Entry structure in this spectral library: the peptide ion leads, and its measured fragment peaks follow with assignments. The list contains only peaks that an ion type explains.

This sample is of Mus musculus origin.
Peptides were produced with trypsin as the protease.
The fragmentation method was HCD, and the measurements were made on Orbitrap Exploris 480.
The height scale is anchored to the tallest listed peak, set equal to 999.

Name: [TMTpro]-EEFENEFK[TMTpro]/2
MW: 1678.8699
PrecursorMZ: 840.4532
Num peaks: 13
120.082 404 immonium F
305.217 514 cleaved tag
434.262 382 b1
451.324 999 y1
563.305 689 b2
598.394 594 y2
682.378 193 a3
710.374 265 b3
727.438 239 y3
953.465 395 b5
1082.506 593 b6
1117.594 261 y6
1229.573 249 b7
Match confidence: 0.99

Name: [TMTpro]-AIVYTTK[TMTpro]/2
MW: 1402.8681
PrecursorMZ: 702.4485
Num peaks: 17
136.077 156 immonium Y
305.217 656 cleaved tag
348.259 377 a1
376.254 999 b1
451.324 557 y1
461.345 188 a2
489.340 944 b2
552.372 518 y2
560.415 87 a3
588.409 880 b3
653.421 547 y3
723.477 81 a4
751.474 376 b4
816.486 684 y4
852.522 238 b5
915.555 377 y5
1028.643 180 y6
Match confidence: 0.99